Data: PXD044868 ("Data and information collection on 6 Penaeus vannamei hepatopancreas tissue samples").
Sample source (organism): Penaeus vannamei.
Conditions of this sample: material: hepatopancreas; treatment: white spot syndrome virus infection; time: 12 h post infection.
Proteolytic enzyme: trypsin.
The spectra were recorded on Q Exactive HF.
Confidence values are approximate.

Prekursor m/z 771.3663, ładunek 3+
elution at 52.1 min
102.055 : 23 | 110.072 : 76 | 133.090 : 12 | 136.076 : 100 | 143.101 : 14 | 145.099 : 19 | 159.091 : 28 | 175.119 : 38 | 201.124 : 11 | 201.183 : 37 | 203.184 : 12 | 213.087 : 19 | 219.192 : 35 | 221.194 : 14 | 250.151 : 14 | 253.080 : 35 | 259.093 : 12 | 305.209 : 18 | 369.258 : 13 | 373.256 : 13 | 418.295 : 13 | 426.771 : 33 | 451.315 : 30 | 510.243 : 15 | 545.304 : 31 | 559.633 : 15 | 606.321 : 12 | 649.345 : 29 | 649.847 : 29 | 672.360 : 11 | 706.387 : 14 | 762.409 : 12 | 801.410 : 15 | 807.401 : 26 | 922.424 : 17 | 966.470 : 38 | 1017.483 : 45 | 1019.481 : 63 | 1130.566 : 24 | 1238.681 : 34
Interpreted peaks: y1 at 175.119, y3 at 373.256, y5 at 545.304, y7 at 807.401, y8 at 922.424, y9 at 1019.481, y9²⁺ at 510.243, b3 at 672.360, b4 at 801.410, b6 at 1017.483, b7 at 1130.566, Imm-E at 102.055, Imm-Y at 136.076
Rank 1: [+304.2054]-FGYESELYPDFDGDVVR 99%
Chemical formula: C99[13C]7H150N23[15N]O34
Bond coverage: 10 of 16